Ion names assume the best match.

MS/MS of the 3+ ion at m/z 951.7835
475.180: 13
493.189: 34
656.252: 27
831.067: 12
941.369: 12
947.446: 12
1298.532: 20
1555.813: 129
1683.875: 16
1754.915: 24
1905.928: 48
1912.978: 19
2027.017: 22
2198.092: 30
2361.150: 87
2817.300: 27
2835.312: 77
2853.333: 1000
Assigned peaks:
- y14, 1555.81
- y15 +Q, 1683.88
- y16 +A, 1754.92
- y18 +GT, 1912.98
- y19 +N, 2027.02
- y21 +GN, 2198.09
- y22 +Y, 2361.15
- b4, 493.19
- b5 +Y, 656.25
- b8 +GNN, 941.37
- b12, 1298.53
- b4-H2O, 475.18
- prec, 2853.33
ID: EYAEYGNNGTAQPNDSSFVHLVTALR (strong, 90%)
Modifications: none
Molecular formula: C124H185N35O43
Precursor error: -2.8 ppm
Share of listed intensity explained: 89%
Specificity: one end was not made by the enzyme

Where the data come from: Cleavage enzyme: trypsin. Acquisition: CID on timsTOF Pro.